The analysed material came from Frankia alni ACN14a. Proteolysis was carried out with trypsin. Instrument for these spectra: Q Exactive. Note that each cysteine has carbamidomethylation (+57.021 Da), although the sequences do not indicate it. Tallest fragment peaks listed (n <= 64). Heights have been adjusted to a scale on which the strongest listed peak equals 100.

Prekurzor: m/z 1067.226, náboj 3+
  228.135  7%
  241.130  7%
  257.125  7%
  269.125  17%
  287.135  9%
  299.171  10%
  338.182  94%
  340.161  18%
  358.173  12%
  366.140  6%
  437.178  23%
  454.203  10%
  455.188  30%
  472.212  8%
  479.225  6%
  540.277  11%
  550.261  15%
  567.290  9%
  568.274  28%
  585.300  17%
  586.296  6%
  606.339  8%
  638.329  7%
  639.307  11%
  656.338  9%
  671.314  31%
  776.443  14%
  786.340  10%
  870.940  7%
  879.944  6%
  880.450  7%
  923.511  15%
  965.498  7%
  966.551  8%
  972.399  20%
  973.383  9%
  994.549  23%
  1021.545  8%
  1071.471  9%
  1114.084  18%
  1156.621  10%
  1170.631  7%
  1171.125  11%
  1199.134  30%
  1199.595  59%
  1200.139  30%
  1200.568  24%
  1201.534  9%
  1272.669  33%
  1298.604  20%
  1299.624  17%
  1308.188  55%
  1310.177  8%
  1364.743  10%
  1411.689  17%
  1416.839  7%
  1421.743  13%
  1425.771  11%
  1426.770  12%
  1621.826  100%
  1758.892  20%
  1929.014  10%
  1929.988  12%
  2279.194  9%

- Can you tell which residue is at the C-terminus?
  Arginine, R.

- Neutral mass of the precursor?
  That works out to 3198.656 Da: (m/z − 1.00728) × 3.

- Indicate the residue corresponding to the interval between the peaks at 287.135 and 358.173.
  The separation is 71.038, consistent with alanine (A) at residue mass 71.037.

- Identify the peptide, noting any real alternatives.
  GGTAANIAFGLGQLGLHPILVGAVGEDFADYR - 99%

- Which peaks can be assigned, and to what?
  228.14	int. NI
257.13	int. AAN
269.13	b_4-H2O
287.14	b_4
299.17	int. ANI
338.18	y_2
340.16	b_5-H2O
358.17	b_5
454.20	b_6-H2O
455.19	b_6-NH3
472.21	b_6
567.29	b_7-H2O
568.27	b_7-NH3
585.30	b_7
638.33	b_8-H2O
639.31	b_8-NH3
656.34	b_8
671.31	y_5
786.34	y_6
870.94	y_16-H2O 2+
879.94	y_16 2+
880.45	y_16 2+ iso1
972.40	y_8
1021.55	y_19 2+
1071.47	y_9
1114.08	y_21 2+
1170.63	y_22 2+
1171.13	y_22 2+ iso1
1199.13	y_23 2+
1272.67	y_24 2+
1298.60	y_12
1308.19	y_25 2+
1364.74	y_26 2+
1411.69	y_13
1421.74	y_27 2+
1621.83	y_15
1758.89	y_16
1929.01	y_18

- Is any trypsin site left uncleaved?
  No, none.

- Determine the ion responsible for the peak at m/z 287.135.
  That's b_4 at m/z 287.135, in other words the first 4 residues (GGTA), charge 1+.

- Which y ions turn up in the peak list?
  y2, y5, y6, y8, y9, y12, y13, y15, y16, y18, y19, y21, y22, y23, y24, y25, y26 and y27.